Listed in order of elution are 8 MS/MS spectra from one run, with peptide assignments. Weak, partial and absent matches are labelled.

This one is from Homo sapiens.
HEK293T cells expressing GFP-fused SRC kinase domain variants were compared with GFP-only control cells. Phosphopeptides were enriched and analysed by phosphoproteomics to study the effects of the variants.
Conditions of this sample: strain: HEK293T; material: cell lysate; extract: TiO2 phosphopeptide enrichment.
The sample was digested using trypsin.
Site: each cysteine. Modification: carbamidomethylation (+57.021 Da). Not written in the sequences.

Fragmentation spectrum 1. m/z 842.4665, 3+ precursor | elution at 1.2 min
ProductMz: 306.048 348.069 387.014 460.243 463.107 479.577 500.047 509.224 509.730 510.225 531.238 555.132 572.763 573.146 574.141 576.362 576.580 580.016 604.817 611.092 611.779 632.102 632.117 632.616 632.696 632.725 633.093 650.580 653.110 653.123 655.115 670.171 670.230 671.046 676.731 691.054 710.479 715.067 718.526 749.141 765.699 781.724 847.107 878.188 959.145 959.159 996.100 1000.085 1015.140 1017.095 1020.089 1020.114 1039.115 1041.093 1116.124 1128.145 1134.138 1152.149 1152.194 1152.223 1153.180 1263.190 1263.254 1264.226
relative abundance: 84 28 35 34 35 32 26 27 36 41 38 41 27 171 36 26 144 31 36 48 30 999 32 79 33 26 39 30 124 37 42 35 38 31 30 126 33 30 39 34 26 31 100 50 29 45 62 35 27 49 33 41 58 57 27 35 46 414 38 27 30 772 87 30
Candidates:
#1 MYRKTYHMVGLAYPAAVIVTLK, very low
#2 NVLEALWRIIRTEGLWRPM(+15.99)R, very low
Another sequence also explains some of the peaks.
Explained peaks (best match): y20(2+) 1116.124, precursor(2+) 1263.190

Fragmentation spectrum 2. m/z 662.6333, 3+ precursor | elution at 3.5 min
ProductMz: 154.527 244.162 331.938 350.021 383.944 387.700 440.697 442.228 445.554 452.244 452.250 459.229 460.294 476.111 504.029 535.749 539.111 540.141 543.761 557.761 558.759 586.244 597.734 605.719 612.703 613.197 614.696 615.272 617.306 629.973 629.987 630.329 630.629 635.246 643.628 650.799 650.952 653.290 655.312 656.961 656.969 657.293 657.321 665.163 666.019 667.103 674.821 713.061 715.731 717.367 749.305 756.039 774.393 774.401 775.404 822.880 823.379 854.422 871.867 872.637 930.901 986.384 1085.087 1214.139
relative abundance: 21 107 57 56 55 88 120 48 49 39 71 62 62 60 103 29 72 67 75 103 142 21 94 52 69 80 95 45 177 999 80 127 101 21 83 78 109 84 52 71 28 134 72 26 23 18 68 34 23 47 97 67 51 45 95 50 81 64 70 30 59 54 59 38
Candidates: no peptide assigned

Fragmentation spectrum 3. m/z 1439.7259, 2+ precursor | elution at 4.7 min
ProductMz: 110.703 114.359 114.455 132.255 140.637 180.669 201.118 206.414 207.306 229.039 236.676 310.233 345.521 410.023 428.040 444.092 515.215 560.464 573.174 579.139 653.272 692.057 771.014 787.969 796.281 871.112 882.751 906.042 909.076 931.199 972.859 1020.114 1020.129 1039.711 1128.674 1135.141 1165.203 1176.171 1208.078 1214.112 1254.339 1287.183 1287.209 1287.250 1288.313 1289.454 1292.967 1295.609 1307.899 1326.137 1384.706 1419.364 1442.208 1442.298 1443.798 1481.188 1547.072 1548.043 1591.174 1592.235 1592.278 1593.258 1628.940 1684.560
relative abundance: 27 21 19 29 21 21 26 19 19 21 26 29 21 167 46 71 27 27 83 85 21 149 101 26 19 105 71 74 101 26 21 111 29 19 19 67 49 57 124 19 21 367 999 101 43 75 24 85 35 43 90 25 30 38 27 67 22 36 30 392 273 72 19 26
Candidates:
#1 KSTGFETLVVTSEDGIT(+79.97)KIMFNRPK, very low
#2 KS(+79.97)TGFETLVVTSEDGITKIMFNRPK, very low
#3 KSTGFETLVVTS(+79.97)EDGITKIMFNRPK, very low
The peaks do not settle the modification site.
Explained peaks (best match): y11 1384.706

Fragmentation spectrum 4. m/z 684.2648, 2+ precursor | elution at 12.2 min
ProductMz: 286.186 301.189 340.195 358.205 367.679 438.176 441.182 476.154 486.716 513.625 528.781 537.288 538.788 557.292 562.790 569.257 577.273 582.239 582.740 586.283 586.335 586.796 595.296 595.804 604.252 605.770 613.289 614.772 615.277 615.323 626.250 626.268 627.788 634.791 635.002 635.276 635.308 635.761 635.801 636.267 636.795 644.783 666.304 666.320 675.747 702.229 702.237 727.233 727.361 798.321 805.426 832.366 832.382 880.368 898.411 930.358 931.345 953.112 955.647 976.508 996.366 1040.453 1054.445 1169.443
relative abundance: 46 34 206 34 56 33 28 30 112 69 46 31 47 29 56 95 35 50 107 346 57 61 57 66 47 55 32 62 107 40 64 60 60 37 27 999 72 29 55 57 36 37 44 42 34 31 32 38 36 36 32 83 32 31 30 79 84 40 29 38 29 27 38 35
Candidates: no peptide assigned

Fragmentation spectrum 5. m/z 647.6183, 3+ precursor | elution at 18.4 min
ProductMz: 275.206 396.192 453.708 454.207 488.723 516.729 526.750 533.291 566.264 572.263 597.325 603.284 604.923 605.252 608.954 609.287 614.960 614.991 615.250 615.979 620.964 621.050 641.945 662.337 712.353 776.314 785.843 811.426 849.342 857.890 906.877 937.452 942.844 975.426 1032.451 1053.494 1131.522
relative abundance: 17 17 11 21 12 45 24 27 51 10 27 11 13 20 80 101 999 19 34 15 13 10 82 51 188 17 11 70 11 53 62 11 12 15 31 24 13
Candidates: unidentified

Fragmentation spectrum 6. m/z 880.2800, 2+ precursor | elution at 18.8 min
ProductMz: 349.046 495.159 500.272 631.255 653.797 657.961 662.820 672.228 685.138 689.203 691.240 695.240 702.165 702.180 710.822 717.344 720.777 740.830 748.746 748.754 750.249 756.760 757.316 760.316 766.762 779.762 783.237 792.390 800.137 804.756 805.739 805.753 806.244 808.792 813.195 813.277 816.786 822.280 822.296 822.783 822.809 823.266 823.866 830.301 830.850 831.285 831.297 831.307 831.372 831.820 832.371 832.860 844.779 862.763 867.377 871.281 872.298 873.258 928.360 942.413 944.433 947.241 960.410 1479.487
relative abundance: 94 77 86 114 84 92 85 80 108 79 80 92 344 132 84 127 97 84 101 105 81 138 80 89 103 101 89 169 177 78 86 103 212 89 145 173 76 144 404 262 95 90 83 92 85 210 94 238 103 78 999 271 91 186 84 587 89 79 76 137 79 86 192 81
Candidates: unassigned

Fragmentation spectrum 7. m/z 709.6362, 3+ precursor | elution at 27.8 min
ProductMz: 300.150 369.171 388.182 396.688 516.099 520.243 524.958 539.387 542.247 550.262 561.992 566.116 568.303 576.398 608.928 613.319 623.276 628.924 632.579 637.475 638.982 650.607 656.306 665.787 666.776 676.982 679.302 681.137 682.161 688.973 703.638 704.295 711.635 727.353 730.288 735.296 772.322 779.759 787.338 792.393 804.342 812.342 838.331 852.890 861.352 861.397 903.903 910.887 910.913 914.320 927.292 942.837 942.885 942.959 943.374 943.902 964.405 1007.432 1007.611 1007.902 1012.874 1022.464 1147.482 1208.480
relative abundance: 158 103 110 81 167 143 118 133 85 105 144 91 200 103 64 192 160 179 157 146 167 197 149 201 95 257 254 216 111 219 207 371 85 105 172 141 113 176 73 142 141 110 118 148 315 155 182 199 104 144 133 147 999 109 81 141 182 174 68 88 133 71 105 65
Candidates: none found

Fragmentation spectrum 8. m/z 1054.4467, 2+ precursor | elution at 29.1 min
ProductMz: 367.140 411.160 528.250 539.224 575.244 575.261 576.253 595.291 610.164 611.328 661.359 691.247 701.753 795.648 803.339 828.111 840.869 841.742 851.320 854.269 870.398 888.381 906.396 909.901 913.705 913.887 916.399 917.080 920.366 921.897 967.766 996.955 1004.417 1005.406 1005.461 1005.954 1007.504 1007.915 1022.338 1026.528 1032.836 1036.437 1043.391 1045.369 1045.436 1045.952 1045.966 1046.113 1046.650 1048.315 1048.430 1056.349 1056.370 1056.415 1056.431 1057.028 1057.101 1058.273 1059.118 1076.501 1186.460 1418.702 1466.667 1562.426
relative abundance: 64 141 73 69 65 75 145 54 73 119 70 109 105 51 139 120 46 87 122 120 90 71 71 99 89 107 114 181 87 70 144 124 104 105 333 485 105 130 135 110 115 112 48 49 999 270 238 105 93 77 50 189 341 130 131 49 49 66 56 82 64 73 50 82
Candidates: unknown